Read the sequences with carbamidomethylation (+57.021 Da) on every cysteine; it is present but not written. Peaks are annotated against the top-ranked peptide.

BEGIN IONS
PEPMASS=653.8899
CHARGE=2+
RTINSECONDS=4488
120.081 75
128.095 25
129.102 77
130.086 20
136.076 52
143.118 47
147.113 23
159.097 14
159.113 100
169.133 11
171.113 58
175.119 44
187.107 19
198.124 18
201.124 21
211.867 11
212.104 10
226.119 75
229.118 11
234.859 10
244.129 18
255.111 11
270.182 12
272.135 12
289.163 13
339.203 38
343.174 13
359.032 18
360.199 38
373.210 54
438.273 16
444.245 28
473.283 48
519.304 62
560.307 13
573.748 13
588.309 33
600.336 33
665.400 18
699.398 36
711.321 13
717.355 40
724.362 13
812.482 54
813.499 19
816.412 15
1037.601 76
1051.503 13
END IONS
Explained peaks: 147.113 -> y1+ +K; 373.210 -> y3+ +PE; 444.245 -> y4+ +A; 600.336 -> y6+ +GV; 699.398 -> y7+ +V; 812.482 -> y8+ +L; 1037.601 -> y10+ +PQ; 519.304 -> y10++; 171.113 -> b2+ +GL; 270.182 -> b3+ +V; 129.102 -> y1-H2O+; 130.086 -> y1-NH3+; 143.118 -> a2+; 339.203 -> int. PQL; 438.273 -> int. LVPQ
Interpretation: GLVPQLVGVAPEK (0.99)
Error: -0.3 ppm; Intensity explained: 42%; Bonds covered: 8 of 12; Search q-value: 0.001; Observed mass: 1305.765 Da

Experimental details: Proteolysis: trypsin. Measured on Q Exactive HF.